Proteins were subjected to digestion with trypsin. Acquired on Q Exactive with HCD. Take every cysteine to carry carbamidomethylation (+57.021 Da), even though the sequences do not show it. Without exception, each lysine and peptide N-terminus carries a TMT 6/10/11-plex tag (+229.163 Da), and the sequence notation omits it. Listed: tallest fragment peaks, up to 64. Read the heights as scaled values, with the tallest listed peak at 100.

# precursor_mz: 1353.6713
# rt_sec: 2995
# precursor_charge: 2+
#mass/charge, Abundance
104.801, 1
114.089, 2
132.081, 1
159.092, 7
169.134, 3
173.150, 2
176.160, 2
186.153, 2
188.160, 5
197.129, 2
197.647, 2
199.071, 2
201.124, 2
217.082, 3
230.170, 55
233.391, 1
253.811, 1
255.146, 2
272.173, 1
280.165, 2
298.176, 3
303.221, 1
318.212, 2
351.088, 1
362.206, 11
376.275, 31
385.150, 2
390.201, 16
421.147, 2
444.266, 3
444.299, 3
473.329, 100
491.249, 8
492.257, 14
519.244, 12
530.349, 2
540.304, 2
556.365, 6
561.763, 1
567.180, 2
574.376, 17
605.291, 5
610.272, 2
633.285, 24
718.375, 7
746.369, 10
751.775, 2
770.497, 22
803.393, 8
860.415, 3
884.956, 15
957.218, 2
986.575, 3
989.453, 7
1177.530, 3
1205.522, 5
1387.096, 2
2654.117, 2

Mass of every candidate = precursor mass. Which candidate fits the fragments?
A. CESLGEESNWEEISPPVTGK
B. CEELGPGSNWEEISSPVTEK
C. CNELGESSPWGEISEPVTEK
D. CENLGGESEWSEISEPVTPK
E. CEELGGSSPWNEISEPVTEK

The peptide is CENLGGESEWSEISEPVTPK (D).

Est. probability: 99%
Fragment matches: 473.33 is y2; 230.17 is intact tag; 376.28 is y1; 633.29 is b3; 770.50 is y5; 574.38 is y3; 390.20 is b1; 519.24 is b2; 362.21 is a1; 746.37 is b4; 803.39 is b5; 491.25 is a2; 718.38 is a4; 159.09 is W immonium; 989.45 is b7; 556.37 is y3-H2O; 605.29 is a3; 1205.52 is b9; 169.13 is internal-PV-CO; 217.08 is internal-ES; 860.42 is b6; 298.18 is internal-PVT; 986.58 is y7; 1177.53 is a9; 199.07 is internal-ES-H2O; 197.13 is internal-PV; 201.12 is internal-IS; 280.17 is internal-PVT-H2O